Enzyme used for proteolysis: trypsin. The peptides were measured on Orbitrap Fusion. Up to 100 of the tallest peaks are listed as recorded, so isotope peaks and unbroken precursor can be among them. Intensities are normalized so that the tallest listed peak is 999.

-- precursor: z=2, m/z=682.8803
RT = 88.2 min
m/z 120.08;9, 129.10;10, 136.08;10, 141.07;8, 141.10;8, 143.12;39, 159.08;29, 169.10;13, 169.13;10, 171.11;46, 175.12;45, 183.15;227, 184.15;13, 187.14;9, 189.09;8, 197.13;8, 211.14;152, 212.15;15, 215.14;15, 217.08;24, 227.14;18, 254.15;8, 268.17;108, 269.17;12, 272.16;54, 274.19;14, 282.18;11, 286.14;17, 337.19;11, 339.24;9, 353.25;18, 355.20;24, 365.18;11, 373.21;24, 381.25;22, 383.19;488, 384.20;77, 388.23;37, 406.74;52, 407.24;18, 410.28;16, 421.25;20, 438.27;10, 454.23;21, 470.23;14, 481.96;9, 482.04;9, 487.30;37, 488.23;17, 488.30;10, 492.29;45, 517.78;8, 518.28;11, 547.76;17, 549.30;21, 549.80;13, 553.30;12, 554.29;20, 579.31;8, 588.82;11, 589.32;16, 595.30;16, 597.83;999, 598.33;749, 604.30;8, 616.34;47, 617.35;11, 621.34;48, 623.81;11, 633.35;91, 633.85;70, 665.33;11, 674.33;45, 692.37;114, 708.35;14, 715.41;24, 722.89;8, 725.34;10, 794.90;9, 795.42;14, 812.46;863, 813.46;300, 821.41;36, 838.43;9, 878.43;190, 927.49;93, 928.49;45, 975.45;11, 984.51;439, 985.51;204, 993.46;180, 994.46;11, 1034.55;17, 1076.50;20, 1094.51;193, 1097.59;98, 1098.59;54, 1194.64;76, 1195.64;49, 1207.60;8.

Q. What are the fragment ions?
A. 175.12 (y1 +R) | 274.19 (y2 +V) | 388.23 (y3 +N) | 487.30 (y4 +V) | 616.34 (y5 +E) | 715.41 (y6 +V) | 812.46 (y7 +P) | 406.74 (y7^2+) | 927.49 (y8 +D) | 984.51 (y9 +G) | 1097.59 (y10 +L) | 549.30 (y10^2+) | 1194.64 (y11 +P) | 597.83 (y11^2+) | 633.35 (y12^2+ +A) | 171.11 (b2 +VA) | 268.17 (b3 +P) | 381.25 (b4 +L) | 438.27 (b5 +G) | 553.30 (b6 +D) | 588.82 (y11-H2O^2+) | 589.32 (y11-NH3^2+) | 143.12 (a2) | 353.25 (a4) | 410.28 (a5) | 141.10 (AP-CO internal) | 169.10 (AP internal) | 169.13 (PV-CO internal) | 183.15 (PL-CO internal) | 197.13 (PV internal) | 211.14 (PL internal) | 282.18 (APL internal) | 286.14 (LGD internal) | 383.19 (PLGD internal) | 579.31 (PLGDPV internal) | 184.15 (PL-CO internal isotope) | 212.15 (PL internal isotope) | 269.17 (b3 isotope) | 384.20 (PLGD internal isotope) | 407.24 (y7^2+ isotope) | 488.30 (y4 isotope) | 549.80 (y10^2+ isotope) | 598.33 (y11^2+ isotope) | 617.35 (y5 isotope) | 633.85 (y12^2+ isotope) | 813.46 (y7 isotope) | 928.49 (y8 isotope) | 985.51 (y9 isotope) | 1098.59 (y10 isotope) | 1195.64 (y11 isotope)

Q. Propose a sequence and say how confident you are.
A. VAPLGDPVEVNVR 0.99

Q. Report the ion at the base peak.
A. m/z 597.83 is assigned as y11^2+, that is, the last 11 residues (PLGDPVEVNVR), charge 2+.

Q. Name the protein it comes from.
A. Ferrous iron transport protein A (ABID13_003075, A0A3E2VNW2, Enterocloster citroniae), residues 44 to 56 (not unique: other genes encoding it, 1).

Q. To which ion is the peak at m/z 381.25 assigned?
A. m/z 381.25 is b4: the first 4 residues (VAPL), charge 1+.

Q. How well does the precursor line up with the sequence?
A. Referenced to the computed m/z of 682.8803, the error is +0.1 ppm.